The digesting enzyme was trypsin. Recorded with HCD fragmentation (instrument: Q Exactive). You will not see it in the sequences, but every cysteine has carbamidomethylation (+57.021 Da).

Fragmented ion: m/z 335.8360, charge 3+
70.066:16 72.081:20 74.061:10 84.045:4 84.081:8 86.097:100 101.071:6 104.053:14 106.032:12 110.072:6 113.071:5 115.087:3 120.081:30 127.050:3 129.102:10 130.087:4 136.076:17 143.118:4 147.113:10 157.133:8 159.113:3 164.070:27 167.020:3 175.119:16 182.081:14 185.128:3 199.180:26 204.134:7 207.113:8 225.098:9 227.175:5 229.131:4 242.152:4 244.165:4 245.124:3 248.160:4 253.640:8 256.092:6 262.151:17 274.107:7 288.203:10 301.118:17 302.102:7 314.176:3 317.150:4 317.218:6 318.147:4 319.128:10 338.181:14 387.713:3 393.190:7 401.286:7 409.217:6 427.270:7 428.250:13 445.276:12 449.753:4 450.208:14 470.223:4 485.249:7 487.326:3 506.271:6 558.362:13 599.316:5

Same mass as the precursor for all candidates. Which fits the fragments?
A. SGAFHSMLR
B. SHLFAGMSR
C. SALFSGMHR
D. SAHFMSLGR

B fits best.

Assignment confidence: 99%
Assigned peaks: 86.097: imm. L/I, 120.081: imm. F, 262.151: y2, 175.119: y1, 450.208: y4, 104.053: imm. M, 338.181: b3, 225.098: b2, 393.190: y3, 485.249: b4, 110.072: imm. H, 245.124: y2-NH3